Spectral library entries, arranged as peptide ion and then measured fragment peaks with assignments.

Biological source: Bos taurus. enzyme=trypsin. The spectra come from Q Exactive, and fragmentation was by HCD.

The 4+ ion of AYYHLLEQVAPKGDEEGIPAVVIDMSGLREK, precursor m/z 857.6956
BEGIN PEAKS
147.113 | 11 [y1]
169.097 | 14
173.092 | 10
201.087 | 10
226.119 | 11
268.166 | 14 [int(VAP)]
355.161 | 16
367.195 | 15
413.165 | 10
602.362 | 11 [y5]
648.311 | 11 [b5]
654.327 | 16
689.397 | 12 [y6]
707.891 | 33 [y13++]
713.314 | 9
733.396 | 29
747.396 | 16 [y21+++]
750.878 | 100
758.407 | 10 [y28++++]
758.654 | 16 [y28++++ isotope]
758.901 | 15 [y28++++ 2nd isotope]
799.425 | 15
799.672 | 13
808.388 | 10
814.937 | 15
815.423 | 10
817.422 | 12
820.438 | 13 [y7]
826.396 | 28
847.431 | 59
853.935 | 11
890.451 | 20 [b7]
897.431 | 12
898.560 | 11
927.494 | 12 [y26+++]
935.464 | 37 [y8]
950.966 | 11 [b17++]
951.460 | 18 [b17++ isotope]
960.520 | 19
965.178 | 11 [y27+++]
993.490 | 11
1007.502 | 34 [b18++]
1018.511 | 15 [b8]
1028.469 | 11
1028.986 | 12
1044.562 | 11
1046.530 | 10
1048.547 | 31 [y9]
1056.537 | 9
1085.015 | 12
1117.566 | 17 [b9]
1120.593 | 15 [y21++]
1121.576 | 11
1145.592 | 28
1147.618 | 27 [y10]
1148.603 | 9
1188.608 | 40 [b10]
1200.560 | 12
1271.610 | 11
1275.635 | 13
1345.710 | 11
1414.784 | 15 [y13]
1415.766 | 10
1628.863 | 9
END PEAKS
Estimated probability: 99%

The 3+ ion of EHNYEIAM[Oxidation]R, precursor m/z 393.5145
BEGIN PEAKS
147.113 | 52
150.027 | 9
151.029 | 11
159.077 | 12
169.097 | 8
173.129 | 15
175.119 | 50 [y1]
178.060 | 10
181.097 | 9
181.893 | 8
183.113 | 11
187.108 | 10
189.087 | 14
195.089 | 13
197.127 | 9
201.123 | 8
215.140 | 11
216.152 | 100
216.173 | 14
225.098 | 13
244.164 | 13
246.181 | 26
249.097 | 27 [b2-H2O]
249.126 | 11
251.102 | 14
258.150 | 9
267.108 | 21 [b2]
272.171 | 10
284.661 | 8
288.203 | 14
303.407 | 8
303.974 | 16
304.011 | 16
322.153 | 12 [y2]
329.194 | 57 [y3-CH4SO]
341.219 | 10
363.140 | 16 [b3-H2O]
381.151 | 27 [b3]
387.529 | 13
399.733 | 12
442.277 | 32 [y4-CH4SO]
451.269 | 13
462.267 | 15
480.555 | 11
480.884 | 12
495.201 | 9
498.209 | 17
506.276 | 21 [y4]
507.763 | 9
509.219 | 11
522.303 | 11
524.758 | 21
525.251 | 10 [y8++]
529.308 | 18
532.247 | 9
538.291 | 13
541.185 | 14
544.219 | 15 [b4]
591.315 | 17
638.281 | 10
673.257 | 22 [b5]
742.349 | 9
END PEAKS
Estimated probability: 99%